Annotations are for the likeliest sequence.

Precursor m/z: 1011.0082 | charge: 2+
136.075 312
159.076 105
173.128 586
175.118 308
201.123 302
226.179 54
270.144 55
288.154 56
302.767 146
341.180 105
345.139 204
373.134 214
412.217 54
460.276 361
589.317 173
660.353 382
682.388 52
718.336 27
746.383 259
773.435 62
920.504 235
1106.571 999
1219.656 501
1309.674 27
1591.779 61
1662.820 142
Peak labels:
159.076,int. SA
173.128,a2
201.123,b2
270.144,b3-H2O
288.154,b3
341.180,b4-H2O
345.139,int. SAAD
373.134,int. DEQ
412.217,b5-H2O
460.276,y4
589.317,y5
660.353,y6
773.435,y7
920.504,y8
1106.571,y10
1219.656,y11
1591.779,y14
1662.820,y15
First choice: SISAADEQIGEFIAEALEK (0.99)
Calculated mass: 2020.0001 Da
Cleavages seen: 11 of 18
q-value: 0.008
Termini: one end was not made by the enzyme

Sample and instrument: Experimental condition: organism: Homo sapiens (ancient); material: dental calculus; extract: demineralized, SP3 protein extraction. Enzyme: trypsin. Measurements were performed with Q Exactive as the instrument.